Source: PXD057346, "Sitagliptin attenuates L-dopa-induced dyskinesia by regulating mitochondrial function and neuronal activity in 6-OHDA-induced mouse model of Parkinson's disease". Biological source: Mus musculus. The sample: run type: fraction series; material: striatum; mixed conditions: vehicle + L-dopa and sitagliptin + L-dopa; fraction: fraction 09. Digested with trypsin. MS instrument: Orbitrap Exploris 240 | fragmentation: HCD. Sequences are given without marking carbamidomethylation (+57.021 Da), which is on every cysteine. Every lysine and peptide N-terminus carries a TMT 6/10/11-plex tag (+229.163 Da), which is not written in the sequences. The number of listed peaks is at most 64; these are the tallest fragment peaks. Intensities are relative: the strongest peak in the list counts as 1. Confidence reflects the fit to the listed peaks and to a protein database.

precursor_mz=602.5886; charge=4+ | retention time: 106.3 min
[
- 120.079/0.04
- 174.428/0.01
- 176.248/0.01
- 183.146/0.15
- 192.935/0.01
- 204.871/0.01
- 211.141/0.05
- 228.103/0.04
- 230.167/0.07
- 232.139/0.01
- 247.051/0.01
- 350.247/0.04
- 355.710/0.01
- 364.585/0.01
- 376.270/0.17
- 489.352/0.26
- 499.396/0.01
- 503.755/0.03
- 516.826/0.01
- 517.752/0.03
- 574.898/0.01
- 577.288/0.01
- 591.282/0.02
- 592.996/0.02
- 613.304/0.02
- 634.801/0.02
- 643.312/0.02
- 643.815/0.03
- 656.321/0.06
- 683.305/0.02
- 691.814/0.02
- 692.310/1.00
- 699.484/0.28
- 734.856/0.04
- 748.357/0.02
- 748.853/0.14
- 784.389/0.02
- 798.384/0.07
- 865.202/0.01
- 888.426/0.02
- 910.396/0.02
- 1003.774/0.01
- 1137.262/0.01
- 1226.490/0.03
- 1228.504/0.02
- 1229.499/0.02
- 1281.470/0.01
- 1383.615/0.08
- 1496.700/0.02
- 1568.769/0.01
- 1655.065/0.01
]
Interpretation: EDRFQEFSDIVIPLIK
Confidence: 0.99
PTMs: only the fixed ones
Backbone bonds with an ion: 9 of 15
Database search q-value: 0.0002
Species: Mus musculus
Measured neutral mass: 2406.325 Da
Ions assigned:
[
- 120.079/0.04 <Imm-F>
- 174.428/0.01 <?>
- 176.248/0.01 <?>
- 183.146/0.15 <IP-CO internal>
- 192.935/0.01 <?>
- 204.871/0.01 <?>
- 211.141/0.05 <IP internal>
- 228.103/0.04 <?>
- 230.167/0.07 <cleaved tag>
- 232.139/0.01 <?>
- 247.051/0.01 <?>
- 350.247/0.04 <y4²⁺>
- 355.710/0.01 <?>
- 364.585/0.01 <?>
- 376.270/0.17 <y1>
- 489.352/0.26 <y2>
- 499.396/0.01 <?>
- 503.755/0.03 <?>
- 516.826/0.01 <?>
- 517.752/0.03 <b6²⁺>
- 574.898/0.01 <?>
- 577.288/0.01 <?>
- 591.282/0.02 <b7²⁺>
- 592.996/0.02 <?>
- 613.304/0.02 <b3-NH3>
- 634.801/0.02 <b8²⁺>
- 643.312/0.02 <?>
- 643.815/0.03 <?>
- 656.321/0.06 <?>
- 683.305/0.02 <b9-H2O²⁺>
- 691.814/0.02 <?>
- 692.310/1.00 <b9²⁺>
- 699.484/0.28 <y4>
- 734.856/0.04 <?>
- 748.357/0.02 <?>
- 748.853/0.14 <b10²⁺>
- 784.389/0.02 <?>
- 798.384/0.07 <b11²⁺>
- 865.202/0.01 <?>
- 888.426/0.02 <b5-NH3>
- 910.396/0.02 <?>
- 1003.774/0.01 <?>
- 1137.262/0.01 <?>
- 1226.490/0.03 <?>
- 1228.504/0.02 <?>
- 1229.499/0.02 <?>
- 1281.470/0.01 <?>
- 1383.615/0.08 <b9>
- 1496.700/0.02 <b10>
- 1568.769/0.01 <?>
- 1655.065/0.01 <?>
]